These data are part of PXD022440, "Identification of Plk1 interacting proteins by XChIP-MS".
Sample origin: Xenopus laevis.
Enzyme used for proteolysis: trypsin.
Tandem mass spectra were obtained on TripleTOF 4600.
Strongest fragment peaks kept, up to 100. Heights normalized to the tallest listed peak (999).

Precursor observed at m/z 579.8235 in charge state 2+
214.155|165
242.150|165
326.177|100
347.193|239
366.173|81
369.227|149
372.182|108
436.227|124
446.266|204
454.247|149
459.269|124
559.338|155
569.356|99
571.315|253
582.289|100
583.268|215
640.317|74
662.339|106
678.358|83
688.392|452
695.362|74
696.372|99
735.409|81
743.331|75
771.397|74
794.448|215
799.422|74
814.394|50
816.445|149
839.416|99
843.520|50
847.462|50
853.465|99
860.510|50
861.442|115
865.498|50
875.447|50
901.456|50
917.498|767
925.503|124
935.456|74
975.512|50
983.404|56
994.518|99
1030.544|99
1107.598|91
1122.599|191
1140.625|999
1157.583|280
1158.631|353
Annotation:
y_3: 347.19
y_4: 446.27
y_5: 559.34
y_6: 688.39
y_7: 816.45
y_8: 917.50
b_2: 242.15
y_7-NH3: 799.42
b_3-NH3: 326.18
b_5-H2O: 582.29
b_5-NH3: 583.27
b_6-H2O: 695.36
b_7-H2O: 794.45
b_9-H2O: 994.52
a_2: 214.16
precursor-NH3²⁺: 571.32
Leading candidate: QLTQELVAEK
Conf.: near certain, 99%
PTMs: none
Elemental formula: C50H87N13O18
Theoretical neutral mass: 1157.6292 Da
Mass error: +2.8 ppm
Bonds covered: 6 of 9
Neutral mass: 1157.632 Da
Order not shown by the fragments: Q1-L2, A8-K10